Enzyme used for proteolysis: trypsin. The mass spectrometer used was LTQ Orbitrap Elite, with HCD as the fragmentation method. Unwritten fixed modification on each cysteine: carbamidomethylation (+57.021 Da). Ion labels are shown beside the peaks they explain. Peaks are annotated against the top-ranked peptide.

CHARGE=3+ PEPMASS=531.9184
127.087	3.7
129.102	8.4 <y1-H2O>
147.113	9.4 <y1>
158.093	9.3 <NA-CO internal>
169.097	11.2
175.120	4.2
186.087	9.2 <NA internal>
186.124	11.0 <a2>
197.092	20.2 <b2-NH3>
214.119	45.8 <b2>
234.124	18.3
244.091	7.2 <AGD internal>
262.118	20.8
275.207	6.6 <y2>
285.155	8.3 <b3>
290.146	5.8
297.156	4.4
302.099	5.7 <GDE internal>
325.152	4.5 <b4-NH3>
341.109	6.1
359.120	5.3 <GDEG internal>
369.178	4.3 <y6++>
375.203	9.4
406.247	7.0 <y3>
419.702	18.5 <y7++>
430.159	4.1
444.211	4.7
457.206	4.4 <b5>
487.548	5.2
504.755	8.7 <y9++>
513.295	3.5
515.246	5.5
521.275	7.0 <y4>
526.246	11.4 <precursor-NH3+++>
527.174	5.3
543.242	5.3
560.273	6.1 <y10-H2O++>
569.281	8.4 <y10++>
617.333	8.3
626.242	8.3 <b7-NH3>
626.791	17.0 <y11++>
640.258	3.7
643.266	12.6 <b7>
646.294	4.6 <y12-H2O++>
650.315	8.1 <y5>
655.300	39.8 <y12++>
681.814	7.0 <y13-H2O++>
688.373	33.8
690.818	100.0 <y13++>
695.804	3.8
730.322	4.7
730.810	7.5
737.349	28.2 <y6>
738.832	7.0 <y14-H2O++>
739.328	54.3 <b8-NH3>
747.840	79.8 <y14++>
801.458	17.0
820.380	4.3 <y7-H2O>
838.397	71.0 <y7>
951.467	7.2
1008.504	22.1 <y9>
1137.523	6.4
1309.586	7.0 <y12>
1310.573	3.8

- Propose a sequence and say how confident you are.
  VNAGDEGITSEDMKK - confident

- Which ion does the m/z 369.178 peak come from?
  m/z 369.178 is assigned as y6++, that is, the last 6 residues (SEDMKK), charge 2+.

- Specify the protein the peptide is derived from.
  Iron-sulfur cluster biogenesis chaperone, mitochondrial (ssc1, P22774), residues 622 to 636.

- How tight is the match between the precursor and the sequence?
  Computed m/z 531.9190, giving -1.1 ppm error.

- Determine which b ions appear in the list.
  b2, b3, b5 and b7.